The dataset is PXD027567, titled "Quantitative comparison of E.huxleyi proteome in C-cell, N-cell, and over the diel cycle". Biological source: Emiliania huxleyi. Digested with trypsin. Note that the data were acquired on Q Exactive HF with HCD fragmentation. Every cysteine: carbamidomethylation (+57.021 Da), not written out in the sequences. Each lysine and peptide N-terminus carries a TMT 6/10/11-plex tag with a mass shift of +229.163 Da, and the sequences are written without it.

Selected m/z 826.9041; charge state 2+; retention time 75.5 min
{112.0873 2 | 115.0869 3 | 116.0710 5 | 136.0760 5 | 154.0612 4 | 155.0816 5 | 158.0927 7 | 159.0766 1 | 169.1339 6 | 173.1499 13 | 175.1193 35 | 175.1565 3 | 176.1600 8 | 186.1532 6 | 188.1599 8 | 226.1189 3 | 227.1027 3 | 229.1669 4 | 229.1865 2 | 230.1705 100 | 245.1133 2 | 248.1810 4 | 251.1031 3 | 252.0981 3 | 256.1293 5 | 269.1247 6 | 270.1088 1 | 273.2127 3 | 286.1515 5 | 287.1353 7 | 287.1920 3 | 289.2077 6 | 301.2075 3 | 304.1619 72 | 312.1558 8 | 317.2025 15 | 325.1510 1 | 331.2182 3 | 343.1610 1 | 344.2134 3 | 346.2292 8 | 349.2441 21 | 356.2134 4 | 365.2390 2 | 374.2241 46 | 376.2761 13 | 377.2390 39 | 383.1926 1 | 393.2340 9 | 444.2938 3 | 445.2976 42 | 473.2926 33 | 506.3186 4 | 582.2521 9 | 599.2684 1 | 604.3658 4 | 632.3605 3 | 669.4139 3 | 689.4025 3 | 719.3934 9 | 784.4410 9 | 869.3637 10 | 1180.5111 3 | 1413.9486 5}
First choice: SGVPVDATDYDER, probability 99%
Chemical formula: C67[13C]4H110N17[15N]O27; Calculated mass: 1651.7892 Da; Mass error: +2.7 ppm; Bond coverage: 8 of 12
Explained peaks:
tag ion 230.1705
y2 304.1619
b2 374.2241
a3 445.2976
y1 175.1193
b3 473.2926
b1 317.2025
y7 869.3637
y4 582.2521
b6 784.4410
a2 346.2292
internal-PVD 312.1558
y2-NH3 287.1353
y1-NH3 158.0927
a1 289.2077
y2-H2O 286.1515
immonium Y 136.0760
b2-H2O 356.2134
b5 669.4139
y10 1180.5111
immonium R-NH3 112.0873
internal-PVDATD 599.2684
internal-PVDA 383.1926